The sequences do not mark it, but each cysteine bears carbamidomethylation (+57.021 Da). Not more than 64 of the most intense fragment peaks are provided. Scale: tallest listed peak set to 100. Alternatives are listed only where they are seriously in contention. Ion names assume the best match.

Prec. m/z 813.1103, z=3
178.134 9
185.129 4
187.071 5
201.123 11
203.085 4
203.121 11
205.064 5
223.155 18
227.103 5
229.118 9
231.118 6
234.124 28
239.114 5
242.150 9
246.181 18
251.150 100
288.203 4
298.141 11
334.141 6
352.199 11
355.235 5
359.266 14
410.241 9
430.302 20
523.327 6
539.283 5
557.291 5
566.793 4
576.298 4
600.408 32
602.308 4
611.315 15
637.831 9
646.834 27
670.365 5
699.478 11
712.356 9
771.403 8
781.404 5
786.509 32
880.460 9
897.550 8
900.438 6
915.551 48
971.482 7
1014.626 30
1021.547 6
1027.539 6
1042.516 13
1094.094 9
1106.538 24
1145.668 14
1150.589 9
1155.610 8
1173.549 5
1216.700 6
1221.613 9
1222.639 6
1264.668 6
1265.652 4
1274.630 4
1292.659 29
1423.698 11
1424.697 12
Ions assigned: 246.181 y2+ | 359.266 y3+ | 430.302 y4+ | 600.408 y6+ | 699.478 y7+ | 786.509 y8+ | 915.551 y9+ | 1014.626 y10+ | 1145.668 y11+ | 1216.700 y12+ | 1094.094 y21++ | 251.150 b2+ | 352.199 b3+ | 1021.547 b9+ | 1150.589 b10+ | 1221.613 b11+ | 611.315 b11++ | 1292.659 b12+ | 646.834 b12++ | 1423.698 b13+ | 712.356 b13++ | 897.550 y9-H2O+ | 566.793 b10-H2O++ | 602.308 b11-H2O++ | 637.831 b12-H2O++ | 223.155 a2+ | 1264.668 a12+ | 185.129 int LA | 187.071 int GE | 201.123 int VE-CO | 203.085 int AM | 203.121 int MV-CO | 229.118 int VE | 231.118 int MV | 239.114 int HT | 242.150 int GLA | 355.235 int GLAL | 1424.697 b13+ M+1
Candidates, best first:
- LHTIVRGEDEAAMVESVGLALVK - high, 99%
Elemental formula: C106H181N29O34S
Calculated mass: 2436.3046 Da
Error: +1.8 ppm
Cleavages seen: 14 of 22
Source protein: Bifunctional UDP-N-acetylglucosamine 2-epimerase/N-acetylmannosamine kinase (GNE, Q9Y223)
Neutral mass: 2436.309 Da

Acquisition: Sample from Homo sapiens. Sample details: material: cell line; strain: OVCAR5. Digestion enzyme: trypsin. Fragmentation was done with HCD.